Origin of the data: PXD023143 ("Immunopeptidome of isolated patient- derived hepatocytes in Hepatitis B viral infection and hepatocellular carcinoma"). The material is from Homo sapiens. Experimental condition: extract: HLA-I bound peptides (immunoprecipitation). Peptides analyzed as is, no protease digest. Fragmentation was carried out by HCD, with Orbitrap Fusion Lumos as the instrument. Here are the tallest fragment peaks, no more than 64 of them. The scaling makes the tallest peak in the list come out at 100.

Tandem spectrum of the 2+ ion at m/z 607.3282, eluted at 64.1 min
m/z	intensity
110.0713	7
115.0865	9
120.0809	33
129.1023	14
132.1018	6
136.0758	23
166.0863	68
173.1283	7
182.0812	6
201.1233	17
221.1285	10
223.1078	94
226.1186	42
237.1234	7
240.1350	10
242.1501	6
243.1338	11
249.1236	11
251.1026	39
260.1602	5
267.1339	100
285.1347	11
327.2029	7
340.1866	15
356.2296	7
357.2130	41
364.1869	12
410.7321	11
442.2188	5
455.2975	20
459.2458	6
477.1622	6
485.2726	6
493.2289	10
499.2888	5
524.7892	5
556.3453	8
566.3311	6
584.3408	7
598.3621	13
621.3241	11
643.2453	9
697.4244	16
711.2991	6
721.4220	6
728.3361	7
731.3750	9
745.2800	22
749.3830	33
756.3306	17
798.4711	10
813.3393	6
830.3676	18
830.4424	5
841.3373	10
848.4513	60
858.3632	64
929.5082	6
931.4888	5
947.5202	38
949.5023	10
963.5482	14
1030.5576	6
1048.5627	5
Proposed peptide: SYLEKQVVTF [0.99]
Calculated mass: 1212.6390 Da | Intensity explained: 60% | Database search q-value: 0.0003
Interpreted peaks: 120.0809 -> Imm-F | 136.0758 -> Imm-Y | 166.0863 -> y1 | 173.1283 -> internal-VT-CO | 201.1233 -> internal-VT | 223.1078 -> a2 | 243.1338 -> internal-LE | 249.1236 -> y2-H2O | 251.1026 -> b2 | 267.1339 -> y2 | 327.2029 -> internal-QVV | 356.2296 -> internal-KQV | 364.1869 -> b3 | 455.2975 -> internal-KQVV | 485.2726 -> internal-EKQV | 493.2289 -> b4 | 499.2888 -> internal-LEKQ | 524.7892 -> b9(2+) | 621.3241 -> b5 | 721.4220 -> y6 | 731.3750 -> b6-H2O | 749.3830 -> b6 | 830.4424 -> b7-H2O | 848.4513 -> b7 | 929.5082 -> b8-H2O | 947.5202 -> b8 | 963.5482 -> y8 | 1030.5576 -> b9-H2O | 1048.5627 -> b9